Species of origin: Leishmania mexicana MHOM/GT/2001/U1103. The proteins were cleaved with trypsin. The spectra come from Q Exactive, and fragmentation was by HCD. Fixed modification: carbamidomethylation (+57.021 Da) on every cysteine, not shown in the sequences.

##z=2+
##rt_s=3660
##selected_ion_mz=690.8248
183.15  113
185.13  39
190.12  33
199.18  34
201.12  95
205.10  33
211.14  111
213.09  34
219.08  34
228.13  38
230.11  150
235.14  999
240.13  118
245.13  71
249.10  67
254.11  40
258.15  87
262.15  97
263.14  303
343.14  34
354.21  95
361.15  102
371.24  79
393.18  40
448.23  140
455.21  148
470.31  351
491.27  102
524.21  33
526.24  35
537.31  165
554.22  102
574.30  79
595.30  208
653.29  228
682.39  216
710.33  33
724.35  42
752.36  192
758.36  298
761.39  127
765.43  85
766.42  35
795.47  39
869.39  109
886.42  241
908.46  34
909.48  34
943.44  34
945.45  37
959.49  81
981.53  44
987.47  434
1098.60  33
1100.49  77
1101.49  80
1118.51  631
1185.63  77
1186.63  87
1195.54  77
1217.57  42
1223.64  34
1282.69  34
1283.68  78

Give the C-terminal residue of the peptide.
R, arginine.

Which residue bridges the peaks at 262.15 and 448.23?
Observed 186.08, residue mass 186.08, matched to tryptophan (W).

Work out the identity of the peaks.
262.15 is y2; 448.23 is y3; 595.30 is y4; 758.36 is y5; 886.42 is y6; 987.47 is y7; 1118.51 is y8; 1217.57 is y9; 263.14 is b2; 869.39 is y6-NH3; 1100.49 is y8-H2O; 245.13 is b2-H2O; 1101.49 is b8-H2O; 235.14 is a2; 230.11 is TQ internal; 343.14 is MTQ-H2O internal; 361.15 is MTQ internal; 393.18 is TQY internal; 524.21 is MTQY internal

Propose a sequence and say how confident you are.
YVMTQYFWSR [0.99]

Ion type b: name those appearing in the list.
b2.

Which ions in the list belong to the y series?
y2, y3, y4, y5, y6, y7, y8 and y9.

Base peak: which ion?
It is a2 at m/z 235.14: the first 2 residues (YV), charge 1+, minus CO.

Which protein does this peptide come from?
Dynein heavy chain (LMXM_28_0610, E9AZM2), residues 585 to 594.